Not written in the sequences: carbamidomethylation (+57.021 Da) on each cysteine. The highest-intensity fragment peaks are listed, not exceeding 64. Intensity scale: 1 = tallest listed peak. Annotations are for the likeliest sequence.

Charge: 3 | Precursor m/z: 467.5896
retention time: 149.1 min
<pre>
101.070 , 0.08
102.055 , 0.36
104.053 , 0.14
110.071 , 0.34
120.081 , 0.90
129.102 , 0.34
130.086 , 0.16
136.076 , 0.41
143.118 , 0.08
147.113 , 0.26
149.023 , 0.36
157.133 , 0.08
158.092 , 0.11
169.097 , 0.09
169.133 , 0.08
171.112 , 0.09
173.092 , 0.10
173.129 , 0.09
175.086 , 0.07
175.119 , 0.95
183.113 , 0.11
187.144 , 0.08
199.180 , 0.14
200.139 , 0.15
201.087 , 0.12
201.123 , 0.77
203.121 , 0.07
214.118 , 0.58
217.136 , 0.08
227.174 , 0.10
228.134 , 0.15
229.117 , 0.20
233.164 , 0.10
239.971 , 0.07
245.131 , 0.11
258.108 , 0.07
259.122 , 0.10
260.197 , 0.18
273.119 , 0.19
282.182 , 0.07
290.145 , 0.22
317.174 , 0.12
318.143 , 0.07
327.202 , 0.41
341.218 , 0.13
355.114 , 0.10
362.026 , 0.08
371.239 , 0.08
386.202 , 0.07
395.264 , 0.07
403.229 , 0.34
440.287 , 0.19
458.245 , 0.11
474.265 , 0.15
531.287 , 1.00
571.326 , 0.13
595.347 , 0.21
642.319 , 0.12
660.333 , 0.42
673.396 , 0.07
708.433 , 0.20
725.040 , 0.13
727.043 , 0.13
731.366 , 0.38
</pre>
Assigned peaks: 102.055 is immonium E; 104.053 is immonium M; 143.118 is internal-VA-CO; 158.092 is y1-NH3; 171.112 is internal-VA; 173.092 is internal-AE-CO; 175.119 is y1; 199.180 is internal-II-CO; 200.139 is internal-NI-CO; 201.087 is internal-AE; 201.123 is internal-ID-CO; 214.118 is b2; 217.136 is internal-IM-CO; 227.174 is internal-II; 228.134 is internal-NI; 229.117 is internal-ID; 245.131 is internal-IM; 258.108 is internal-AEG; 273.119 is y2-NH3; 290.145 is y2; 327.202 is b3; 341.218 is internal-NII; 386.202 is y3-NH3; 403.229 is y3; 440.287 is b4; 474.265 is y4; 531.287 is y5; 571.326 is b5; 642.319 is y6-H2O; 660.333 is y6; 731.366 is y7
Plausible peptides:
- VNIIMVAEGAIDR [very high]
PTMs: none | Formula: C60H105N17O19S | Matched intensity: 60% | Cleavages seen: 11 of 12 | Residues whose order the peaks leave open: V1-N2

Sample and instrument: Origin (species): Schistosoma mansoni. Sample details: material: male posterior third (back end); time: adult, 45 days after mouse infection; sex: male. The digestion used trypsin.